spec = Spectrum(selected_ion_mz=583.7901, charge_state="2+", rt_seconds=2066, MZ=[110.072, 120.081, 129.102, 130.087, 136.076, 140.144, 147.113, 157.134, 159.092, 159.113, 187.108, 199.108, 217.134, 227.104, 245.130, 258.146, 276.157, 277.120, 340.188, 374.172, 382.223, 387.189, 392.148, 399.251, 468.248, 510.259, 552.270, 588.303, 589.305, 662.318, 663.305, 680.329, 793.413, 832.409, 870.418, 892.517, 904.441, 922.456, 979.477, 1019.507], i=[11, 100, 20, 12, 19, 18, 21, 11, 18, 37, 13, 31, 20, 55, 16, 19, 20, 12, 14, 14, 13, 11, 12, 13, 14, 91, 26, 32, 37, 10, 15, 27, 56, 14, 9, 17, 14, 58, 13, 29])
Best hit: FPEIQFEEK
Confidence: high
Chemical formula: C55H79N11O17 | Theoretical neutral mass: 1165.5655 Da | Precursor error: +0.1 ppm | Bond coverage: 7 of 8 | Species: Drosophila melanogaster | Measured neutral mass: 1165.566 Da
Annotation:
120.081  imm F
129.102  y1-H2O
130.087  y1-NH3
147.113  y1
199.108  PE-CO internal
217.134  a2
227.104  PE internal
245.130  b2
258.146  y2-H2O
276.157  y2
277.120  FE internal
340.188  PEI internal
374.172  b3
387.189  y3-H2O
468.248  PEIQ internal
510.259  y8²⁺
552.270  y4
662.318  y5-H2O
663.305  y5-NH3
680.329  y5
793.413  y6
904.441  y7-H2O
922.456  y7
1019.507  y8

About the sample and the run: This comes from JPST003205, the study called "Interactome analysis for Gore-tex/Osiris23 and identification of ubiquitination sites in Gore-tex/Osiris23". Taxon: Drosophila melanogaster. Conditions of this sample: strain: Schneider 2 (S2) cells; material: cultured cells; medium: Sf-900II serum-free medium. Peptides were generated by digestion with trypsin.